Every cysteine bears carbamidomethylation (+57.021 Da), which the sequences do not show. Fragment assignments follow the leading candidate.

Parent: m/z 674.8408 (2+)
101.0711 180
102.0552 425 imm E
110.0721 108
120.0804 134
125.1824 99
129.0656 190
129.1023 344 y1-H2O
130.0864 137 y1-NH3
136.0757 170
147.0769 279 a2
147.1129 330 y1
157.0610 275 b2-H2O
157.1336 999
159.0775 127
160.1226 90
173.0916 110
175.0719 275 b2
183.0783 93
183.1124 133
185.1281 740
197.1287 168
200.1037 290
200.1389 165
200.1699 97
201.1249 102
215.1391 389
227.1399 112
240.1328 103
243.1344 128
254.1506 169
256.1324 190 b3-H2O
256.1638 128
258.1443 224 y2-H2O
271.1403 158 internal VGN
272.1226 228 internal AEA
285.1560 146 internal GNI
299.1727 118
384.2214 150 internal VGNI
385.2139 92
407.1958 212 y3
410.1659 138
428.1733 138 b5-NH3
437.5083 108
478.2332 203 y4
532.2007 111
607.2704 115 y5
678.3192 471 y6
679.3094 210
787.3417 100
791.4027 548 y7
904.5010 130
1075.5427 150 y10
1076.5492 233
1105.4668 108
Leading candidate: SSVGNIIAEAMEK 99%
Mods: none
Elemental formula: C56H97N15O21S
Monoisotopic mass: 1347.6704 Da
Precursor mass error: -2.5 ppm
Specificity: one end was not made by the enzyme
Residues whose order the peaks leave open: G4-I6, M11-E12

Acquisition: Species listed for the study: Vibrio anguillarum and Elsinorevirus NO16. Experimental condition: material: SDS-PAGE gel band (60 kDa) of purified phage preparation; extract: in-gel trypsin digestion. Digestion: trypsin. Spectra were recorded on Orbitrap Exploris 240 using HCD fragmentation.